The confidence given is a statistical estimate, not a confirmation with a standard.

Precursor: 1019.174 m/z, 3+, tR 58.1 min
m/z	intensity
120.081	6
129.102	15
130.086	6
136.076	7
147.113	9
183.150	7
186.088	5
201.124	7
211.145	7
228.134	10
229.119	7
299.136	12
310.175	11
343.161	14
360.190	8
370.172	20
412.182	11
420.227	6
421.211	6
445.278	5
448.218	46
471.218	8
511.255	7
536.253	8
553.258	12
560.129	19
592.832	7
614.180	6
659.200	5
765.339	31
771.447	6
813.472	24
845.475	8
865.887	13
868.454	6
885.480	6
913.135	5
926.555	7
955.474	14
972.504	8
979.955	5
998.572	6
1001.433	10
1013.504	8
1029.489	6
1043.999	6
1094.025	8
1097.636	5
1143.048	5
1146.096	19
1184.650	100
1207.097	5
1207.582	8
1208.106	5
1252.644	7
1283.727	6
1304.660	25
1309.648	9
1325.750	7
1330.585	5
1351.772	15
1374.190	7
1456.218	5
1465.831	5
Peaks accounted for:
147.113: y1 +K
310.175: y2 +Y
553.258: y4 +DQ
765.339: y6 +PD
1330.585: y10
865.887: y14++
979.955: y16++ +LD
1029.489: y17++ +V
1143.048: y19++ +NL
1304.660: y22++ +PLL
448.218: b4
771.447: b7 +PLL
885.480: b8 +N
998.572: b9 +L
1097.636: b10 +V
1325.750: b12 +LD
1146.096: b20++
1309.648: b23++ +PDD
129.102: y1-H2O
130.086: y1-NH3
420.227: y3-H2O
421.211: y3-NH3
868.454: b8-NH3
1465.831: b14-H2O
1013.504: precursor-NH3+++
120.081: imm. F
136.076: imm. Y
Best candidate: KGFDPLLNLVLDGTIEYMRDPDDQYK, probability 90%
PTMs: none
Formula: C137H211N33O44S
Monoisotopic mass: 3054.5008 Da
Cleavages seen: 12 of 25
Protein match: U6 snRNA-associated Sm-like protein LSm7 (LSM7, Q9UK45)
Protein positions: 38-63
Organism: Homo sapiens

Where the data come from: The sample under study is from Homo sapiens. The fragments were produced by HCD.